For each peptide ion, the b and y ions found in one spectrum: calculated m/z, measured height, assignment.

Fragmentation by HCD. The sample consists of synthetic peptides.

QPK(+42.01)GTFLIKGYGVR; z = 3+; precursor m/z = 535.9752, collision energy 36
175.119 11 y1+
226.119 1 b2+
274.187 1 y2+
331.209 6 y3+
340.198 15 y6++
396.740 3 y7++
453.282 3 y8++
494.272 11 y4+
526.816 5 y9++
551.294 100 y5+
577.340 3 y10++
605.851 15 y11++
679.389 73 y6+
690.904 6 y12++
701.362 1 b6+
739.430 1 y13++
792.473 32 y7+
905.557 10 y8+
1052.625 4 y9+
1210.694 3 y11+

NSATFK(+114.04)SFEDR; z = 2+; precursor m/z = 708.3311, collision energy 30
175.119 16 y1+
202.082 45 b2+
273.119 31 b3+
290.146 21 y2+
374.167 15 b4+
419.188 15 y3+
448.217 6 y6++
521.235 2 b5+
521.751 23 y7++
566.257 20 y4+
572.275 19 y8++
607.794 13 y9++
651.310 32 y10++
653.289 100 y5+
763.373 7 b6+
850.405 2 b7+
895.427 72 y6+
1042.495 68 y7+
1126.516 3 b9+
1143.543 85 y8+
1214.580 27 y9+
1301.612 2 y10+

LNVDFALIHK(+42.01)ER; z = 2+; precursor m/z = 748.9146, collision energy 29
175.119 15 y1+
228.134 97 b2+
304.162 4 y2+
327.203 13 b3+
442.230 24 b4+
454.769 10 y7++
474.267 27 y3+
528.303 35 y8++
585.817 26 y9++
589.298 9 b5+
611.326 100 y4+
635.351 50 y10++
660.335 21 b6+
692.373 41 y11++
724.410 85 y5+
773.419 17 b7+
837.494 84 y6+
886.503 4 b8+
908.531 85 y7+
1023.562 9 b9+
1055.600 78 y8+
1170.627 94 y9+
1269.695 34 y10+
1322.710 4 b11+

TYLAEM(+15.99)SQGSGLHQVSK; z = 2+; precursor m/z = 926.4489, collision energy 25
147.113 13 y1+
234.145 29 y2+
265.118 60 b2+
333.213 30 y3+
378.202 45 b3+
449.239 19 b4+
461.272 24 y4+
578.282 13 b5+
598.331 37 y5+
637.812 17 y12++
702.333 38 y13++
725.317 15 b6+
737.851 62 y14++
768.436 22 y7+
794.393 100 y15++
809.880 13 b15++
855.468 22 y8+
912.490 51 y9+
1127.580 42 y11+
1274.616 18 y12+
1391.626 20 b13+
1403.658 29 y13+
1474.695 27 y14+
1618.753 19 b15+

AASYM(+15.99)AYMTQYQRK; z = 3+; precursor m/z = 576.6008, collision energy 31
143.081 72 b2+
147.113 26 y1+
230.114 19 b3+
303.214 15 y2+
393.177 4 b4+
412.225 4 y6++
431.272 15 y3+
477.745 19 y7++
559.277 45 y8++
594.336 43 y4+
594.795 87 y9++
668.313 100 y10++
722.394 28 y5+
749.844 47 y11++
793.361 92 y12++
823.442 57 y6+
828.879 17 y13++
954.483 47 y7+
1117.546 30 y8+
1188.583 28 y9+

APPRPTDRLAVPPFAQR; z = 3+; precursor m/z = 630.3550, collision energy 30
169.097 20 b2+
175.119 60 y1+
309.672 6 y5++
358.198 47 y6++
374.215 2 y3+
422.251 14 b4+
446.243 55 b8++
502.785 8 b9++
521.283 3 y4+
538.304 25 b10++
577.843 100 y10++
587.838 72 b11++
618.336 29 y5+
620.352 3 b6+
636.365 11 b12++
715.389 90 y6+
734.407 46 y13++
735.378 48 b7+
758.425 42 b14++
793.944 40 b15++
812.458 6 y14++
814.457 13 y7+
857.973 35 b16++
860.984 10 y15++
885.494 11 y8+
998.578 18 y9+

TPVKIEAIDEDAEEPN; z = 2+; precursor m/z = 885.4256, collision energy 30
133.061 9 y1+
199.108 2 b2+
230.114 100 y2+
298.176 3 b3+
359.156 4 y3+
426.271 3 b4+
484.277 1 b9++
539.355 5 b5+
606.311 12 b11++
641.830 4 b12++
668.398 7 b6+
706.351 3 b13++
739.435 7 b7+
770.872 1 b14++
852.519 14 b8+
967.546 5 b9+
1096.589 3 b10+
1211.615 6 b11+
1282.652 5 b12+
1411.695 8 b13+
1540.738 20 b14+

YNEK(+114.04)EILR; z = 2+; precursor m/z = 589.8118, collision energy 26
175.119 46 y1+
278.114 54 b2+
288.203 35 y2+
386.737 5 y5++
401.287 25 y3+
407.156 14 b3+
451.259 24 y6++
508.280 54 y7++
530.330 60 y4+
649.294 10 b4+
772.468 57 y5+
778.337 8 b5+
891.421 12 b6+
901.510 100 y6+
1004.505 16 b7+
1015.553 30 y7+